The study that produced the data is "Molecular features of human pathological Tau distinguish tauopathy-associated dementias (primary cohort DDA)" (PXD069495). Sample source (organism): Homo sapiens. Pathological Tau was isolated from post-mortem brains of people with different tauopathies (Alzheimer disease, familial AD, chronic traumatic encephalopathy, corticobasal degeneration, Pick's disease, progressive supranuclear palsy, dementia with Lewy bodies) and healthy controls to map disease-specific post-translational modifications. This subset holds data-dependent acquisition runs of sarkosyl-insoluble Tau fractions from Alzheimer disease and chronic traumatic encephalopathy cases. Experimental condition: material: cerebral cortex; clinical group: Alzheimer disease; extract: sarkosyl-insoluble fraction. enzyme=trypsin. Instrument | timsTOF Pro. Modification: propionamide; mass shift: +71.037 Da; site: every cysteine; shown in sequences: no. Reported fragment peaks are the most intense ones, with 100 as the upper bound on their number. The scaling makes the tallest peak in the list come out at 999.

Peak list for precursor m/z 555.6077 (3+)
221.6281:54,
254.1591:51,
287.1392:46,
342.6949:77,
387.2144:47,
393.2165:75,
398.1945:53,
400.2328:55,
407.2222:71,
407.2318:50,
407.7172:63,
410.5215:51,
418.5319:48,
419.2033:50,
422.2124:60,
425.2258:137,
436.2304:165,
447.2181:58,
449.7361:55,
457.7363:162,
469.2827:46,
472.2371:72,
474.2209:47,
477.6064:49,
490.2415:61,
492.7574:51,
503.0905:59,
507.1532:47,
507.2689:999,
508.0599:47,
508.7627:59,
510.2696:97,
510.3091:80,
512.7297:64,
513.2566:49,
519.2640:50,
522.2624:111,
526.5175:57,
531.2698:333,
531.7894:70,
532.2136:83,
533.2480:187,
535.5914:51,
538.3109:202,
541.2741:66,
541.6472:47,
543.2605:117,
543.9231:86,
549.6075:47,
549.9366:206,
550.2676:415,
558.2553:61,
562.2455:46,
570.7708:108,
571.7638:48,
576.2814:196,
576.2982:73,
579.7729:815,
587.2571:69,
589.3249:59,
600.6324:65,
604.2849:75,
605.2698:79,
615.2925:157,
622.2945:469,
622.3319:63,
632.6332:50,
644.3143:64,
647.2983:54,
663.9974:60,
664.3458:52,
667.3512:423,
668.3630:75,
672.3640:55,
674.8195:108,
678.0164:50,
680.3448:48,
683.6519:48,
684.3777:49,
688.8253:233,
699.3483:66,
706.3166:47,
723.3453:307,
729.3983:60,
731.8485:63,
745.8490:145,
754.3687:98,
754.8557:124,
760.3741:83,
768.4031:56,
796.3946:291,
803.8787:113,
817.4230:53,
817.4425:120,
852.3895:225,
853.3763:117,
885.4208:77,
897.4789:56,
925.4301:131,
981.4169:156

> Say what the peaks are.
| m/z | ion |
|---|---|
| 507.2689 | y4 |
| 579.7729 | b9++ |
| 622.2945 | y5 |
| 667.3512 | b5-NH3 |
| 723.3453 | y6 |
| 796.3946 | b6-NH3 |
| 688.8253 | b11++ |
| 852.3895 | y7 |
| 549.9366 | precursor-NH3+++ |
| 538.3109 | b4-NH3 |
| 436.2304 | y3 |
| 615.2925 | b10++ |
| 981.4169 | y8 |
| 745.8490 | b12++ |
| 425.2258 | b3-NH3 |
| 925.4301 | b7-NH3 |
| 754.8557 | y12++ |
| 522.2624 | b8++ |
| 570.7708 | b9-H2O++ |
| 605.2698 | y5-NH3 |
| 342.6949 | b5++ |
| 407.2222 | b6++ |
| 490.2415 | y4-NH3 |
| 221.6281 | b3++ |
| 419.2033 | y3-NH3 |
| 513.2566 | b8-H2O++ |
| 684.3777 | b5 |
| 706.3166 | y6-NH3 |
| 549.6075 | precursor-H2O+++ |

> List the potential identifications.
RRELEEETN[Deamidated]AFNR
Match probability: 0.99
Also possible: none